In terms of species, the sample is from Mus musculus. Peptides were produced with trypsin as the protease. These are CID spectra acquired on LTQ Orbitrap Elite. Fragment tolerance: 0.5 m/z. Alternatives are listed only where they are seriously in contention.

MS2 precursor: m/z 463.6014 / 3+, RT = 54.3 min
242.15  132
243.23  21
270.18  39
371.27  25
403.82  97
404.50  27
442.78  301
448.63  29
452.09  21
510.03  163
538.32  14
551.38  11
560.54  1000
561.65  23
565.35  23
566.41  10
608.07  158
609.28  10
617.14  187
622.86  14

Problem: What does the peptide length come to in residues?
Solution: It has 11 residues.

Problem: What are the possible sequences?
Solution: (cam)-VLTPDLYNKLR, probability 0.85

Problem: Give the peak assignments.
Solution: 560.54 y9(2+), 617.14 y10(2+), 510.03 y8(2+), 608.07 b10(2+) or y10-H2O(2+), 242.15 a2, 403.82 y6(2+), 371.27 b3, 565.35 b5-H2O, 566.41 b5-H2O iso1

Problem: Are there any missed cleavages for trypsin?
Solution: The chain stayed uncut after K9, which makes 1.

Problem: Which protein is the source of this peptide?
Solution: Creatine kinase M-type (Ckm, P07310), residues 33 to 43.

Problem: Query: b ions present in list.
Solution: b3.

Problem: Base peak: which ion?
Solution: m/z 560.54 is y9(2+): the last 9 residues (TPDLYNKLR), charge 2+.